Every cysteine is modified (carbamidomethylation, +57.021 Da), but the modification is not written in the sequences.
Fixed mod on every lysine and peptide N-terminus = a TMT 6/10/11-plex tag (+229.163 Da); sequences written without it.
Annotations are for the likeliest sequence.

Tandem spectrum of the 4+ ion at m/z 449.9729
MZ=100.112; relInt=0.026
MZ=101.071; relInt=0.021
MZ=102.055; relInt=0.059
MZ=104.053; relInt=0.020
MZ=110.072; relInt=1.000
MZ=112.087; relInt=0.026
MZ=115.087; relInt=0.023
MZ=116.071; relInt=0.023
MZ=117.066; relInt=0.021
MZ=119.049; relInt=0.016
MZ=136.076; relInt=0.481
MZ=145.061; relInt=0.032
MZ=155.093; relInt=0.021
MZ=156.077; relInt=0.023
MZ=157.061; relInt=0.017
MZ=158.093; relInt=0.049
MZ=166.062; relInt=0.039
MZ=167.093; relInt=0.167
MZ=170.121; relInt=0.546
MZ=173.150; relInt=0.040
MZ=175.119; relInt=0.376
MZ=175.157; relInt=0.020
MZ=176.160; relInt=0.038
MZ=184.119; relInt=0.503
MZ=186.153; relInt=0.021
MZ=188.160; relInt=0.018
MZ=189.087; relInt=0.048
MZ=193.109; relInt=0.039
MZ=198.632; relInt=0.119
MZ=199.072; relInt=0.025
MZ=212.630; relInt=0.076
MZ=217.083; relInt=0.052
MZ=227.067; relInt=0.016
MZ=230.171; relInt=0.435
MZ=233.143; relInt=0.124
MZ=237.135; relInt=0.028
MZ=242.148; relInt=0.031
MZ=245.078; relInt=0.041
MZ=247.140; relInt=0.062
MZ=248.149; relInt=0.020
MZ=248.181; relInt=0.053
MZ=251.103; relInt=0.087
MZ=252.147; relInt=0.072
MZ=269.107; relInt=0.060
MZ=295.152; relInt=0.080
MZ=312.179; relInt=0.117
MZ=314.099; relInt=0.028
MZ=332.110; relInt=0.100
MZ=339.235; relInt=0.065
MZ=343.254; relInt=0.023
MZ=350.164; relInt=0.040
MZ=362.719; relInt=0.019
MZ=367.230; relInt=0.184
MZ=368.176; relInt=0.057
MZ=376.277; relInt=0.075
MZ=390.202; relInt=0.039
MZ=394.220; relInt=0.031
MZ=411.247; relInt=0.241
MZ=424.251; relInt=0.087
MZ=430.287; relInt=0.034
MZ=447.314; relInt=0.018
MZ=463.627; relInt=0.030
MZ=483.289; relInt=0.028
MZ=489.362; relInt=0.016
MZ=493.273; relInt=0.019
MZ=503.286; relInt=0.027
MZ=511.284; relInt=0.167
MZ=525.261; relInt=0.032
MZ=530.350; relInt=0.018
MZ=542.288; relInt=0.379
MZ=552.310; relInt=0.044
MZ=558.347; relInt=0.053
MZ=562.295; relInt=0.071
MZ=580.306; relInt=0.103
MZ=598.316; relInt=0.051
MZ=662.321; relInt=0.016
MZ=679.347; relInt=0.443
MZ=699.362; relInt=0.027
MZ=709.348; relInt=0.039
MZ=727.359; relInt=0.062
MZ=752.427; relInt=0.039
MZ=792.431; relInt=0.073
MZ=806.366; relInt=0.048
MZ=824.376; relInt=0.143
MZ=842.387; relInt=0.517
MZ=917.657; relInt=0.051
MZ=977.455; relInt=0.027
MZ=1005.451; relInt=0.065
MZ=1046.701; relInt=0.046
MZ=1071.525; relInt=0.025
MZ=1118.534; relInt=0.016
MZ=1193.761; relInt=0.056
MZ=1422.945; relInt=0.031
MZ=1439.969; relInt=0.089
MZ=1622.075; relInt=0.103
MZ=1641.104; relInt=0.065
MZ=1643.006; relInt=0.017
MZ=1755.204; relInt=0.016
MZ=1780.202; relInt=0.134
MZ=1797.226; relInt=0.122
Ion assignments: {"175.119": "y1 +R", "312.179": "y2 +H", "411.247": "y3 +V", "542.288": "y4 +M", "679.347": "y5 +H", "792.431": "y6 +L", "367.230": "b1 +H", "184.119": "b1++", "424.251": "b2 +G", "212.630": "b2++", "511.284": "b3 +S", "598.316": "b4 +S", "727.359": "b5 +E", "842.387": "b6 +D", "1005.451": "b7 +Y", "1118.534": "b8 +L", "158.093": "y1-NH3", "295.152": "y2-NH3", "394.220": "y3-NH3", "525.261": "y4-NH3", "662.321": "y5-NH3", "493.273": "b3-H2O", "247.140": "b3-H2O++", "580.306": "b4-H2O", "709.348": "b5-H2O", "824.376": "b6-H2O", "339.235": "a1", "483.289": "a3", "699.362": "a5", "977.455": "a7", "117.066": "int. GS-CO", "145.061": "int. GS", "189.087": "int. SE-CO", "199.072": "int. SE-H2O", "217.083": "int. SE", "227.067": "int. ED-H2O", "237.135": "int. VH", "245.078": "int. ED", "269.107": "int. HM", "314.099": "int. SED-H2O", "332.110": "int. SED", "368.176": "int. HMV", "102.055": "immonium E", "104.053": "immonium M", "110.072": "immonium H", "112.087": "immonium R-NH3", "136.076": "immonium Y", "230.171": "intact tag"}
Match: HGSSEDYLHMVHR
Assignment confidence: 0.99
PTMs: only the fixed ones
Elemental formula: C74[13C]4H118N23[15N]O23S
Calculated monoisotopic mass: 1795.8627 Da
Bond coverage: 12 of 12
Protein: Nipped-B-like protein (NIPBL, Q6KC79)
Residues: 241-253
Species: Homo sapiens
Measured neutral mass: 1795.862 Da
Order taken from the database: none

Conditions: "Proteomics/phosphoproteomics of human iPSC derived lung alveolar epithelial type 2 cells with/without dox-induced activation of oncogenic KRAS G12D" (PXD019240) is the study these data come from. The sample analysed here came from Homo sapiens. The protease here was trypsin. MS used: Q Exactive HF-X. Processing: isotope clusters collapsed and converted to charge 1; other peaks left as measured.